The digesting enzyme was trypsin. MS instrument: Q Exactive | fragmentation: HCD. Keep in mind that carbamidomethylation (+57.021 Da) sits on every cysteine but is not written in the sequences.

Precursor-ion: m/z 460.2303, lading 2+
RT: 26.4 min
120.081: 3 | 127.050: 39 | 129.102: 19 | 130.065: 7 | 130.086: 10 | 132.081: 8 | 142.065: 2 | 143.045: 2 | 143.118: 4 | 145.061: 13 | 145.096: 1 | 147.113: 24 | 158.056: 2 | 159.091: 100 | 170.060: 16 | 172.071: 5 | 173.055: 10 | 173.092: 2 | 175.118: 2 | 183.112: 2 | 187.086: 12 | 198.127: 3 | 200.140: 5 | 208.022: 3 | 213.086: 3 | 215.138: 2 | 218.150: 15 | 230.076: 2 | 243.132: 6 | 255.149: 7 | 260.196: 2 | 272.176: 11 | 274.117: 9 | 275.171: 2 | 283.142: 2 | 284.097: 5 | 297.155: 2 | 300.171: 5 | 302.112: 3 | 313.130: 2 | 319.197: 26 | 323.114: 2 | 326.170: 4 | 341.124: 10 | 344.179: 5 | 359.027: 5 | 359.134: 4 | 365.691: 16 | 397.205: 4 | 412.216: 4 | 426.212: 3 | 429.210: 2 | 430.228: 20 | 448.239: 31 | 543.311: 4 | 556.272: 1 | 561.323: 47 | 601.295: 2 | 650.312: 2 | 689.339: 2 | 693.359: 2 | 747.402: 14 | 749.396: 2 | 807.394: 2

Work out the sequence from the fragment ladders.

Taking the precursor at m/z 460.2303 with its charge of 2+, we get a neutral mass of 918.446 Da.

Stepping through the y ions from the C-terminus, beginning from water plus a proton (19.018):
y1 147.113: +128.095 = K
y2 218.150: +71.037 = A
y3 319.197: +101.047 = T
y4 448.239: +129.042 = E
y5 561.323: +113.084 = L/I
y6 747.402: +186.079 = W
Intact peptide (MH+) less the final y ion: 172.05 = perhaps D + G (order unknown)

b series | from N-terminus | start H+ (1.007):
b2 173.055: +172.048 = perhaps D + G (order unknown)
b3 359.134: +186.079 = W

Reading, N- to C-terminus: <172.048>WLETAK (unresolved stretches are given as masses). Read L as L or I.

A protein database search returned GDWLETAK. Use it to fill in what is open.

The gap of 172.048 is GD, calculated 172.048.
The whole peptide comes to 918.445 Da, against 918.446 measured.

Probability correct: 99%
Annotated peaks: y1-H2O at 129.102 | y1-NH3 at 130.086 | a2 at 145.061 | internal TA-CO at 145.096 | y1 at 147.113 | imm. W at 159.091 | b2 at 173.055 | internal TA at 173.092 | y2-H2O at 200.140 | internal LE-CO at 215.138 | y2 at 218.150 | internal LE at 243.132 | internal WL-CO at 272.176 | internal DW-CO at 274.117 | internal WL at 300.171 | internal DW at 302.112 | y3 at 319.197 | internal LET-H2O at 326.170 | b3-H2O at 341.124 | internal LET at 344.179 | b3 at 359.134 | y6-NH3++ at 365.691 | internal WLE at 429.210 | y4-H2O at 430.228 | y4 at 448.239 | y5-H2O at 543.311 | y5 at 561.323 | y6 at 747.402